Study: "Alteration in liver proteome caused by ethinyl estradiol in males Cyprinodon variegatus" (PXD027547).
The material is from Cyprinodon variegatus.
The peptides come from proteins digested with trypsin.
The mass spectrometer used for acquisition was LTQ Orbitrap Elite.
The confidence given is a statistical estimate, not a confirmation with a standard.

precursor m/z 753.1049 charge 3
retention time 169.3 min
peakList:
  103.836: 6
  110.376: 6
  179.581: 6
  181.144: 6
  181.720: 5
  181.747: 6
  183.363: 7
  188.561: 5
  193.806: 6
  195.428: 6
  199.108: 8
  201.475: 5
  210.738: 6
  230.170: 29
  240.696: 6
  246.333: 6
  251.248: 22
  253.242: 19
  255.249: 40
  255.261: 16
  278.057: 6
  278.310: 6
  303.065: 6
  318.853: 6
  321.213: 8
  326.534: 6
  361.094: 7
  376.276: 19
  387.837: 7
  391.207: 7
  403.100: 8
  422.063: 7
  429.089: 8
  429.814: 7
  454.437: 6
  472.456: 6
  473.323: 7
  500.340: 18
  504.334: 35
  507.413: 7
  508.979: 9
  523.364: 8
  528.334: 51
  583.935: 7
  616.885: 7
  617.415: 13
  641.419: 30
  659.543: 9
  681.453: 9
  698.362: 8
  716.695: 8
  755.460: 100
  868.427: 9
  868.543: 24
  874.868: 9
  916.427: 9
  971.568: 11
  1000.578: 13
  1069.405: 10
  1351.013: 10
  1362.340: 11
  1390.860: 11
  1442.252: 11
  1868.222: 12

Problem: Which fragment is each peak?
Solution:
755.460,b(5)+
528.334,b(3)+
504.334,y(2)+
641.419,b(4)+
230.170,tag ion
868.543,b(6)+
376.276,y(1)+
500.340,a(3)+
617.415,y(3)+
971.568,y(6)+

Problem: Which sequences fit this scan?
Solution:
1) [TMT6plex]-ANIINLMLSSPEQIQK[TMT6plex], very strong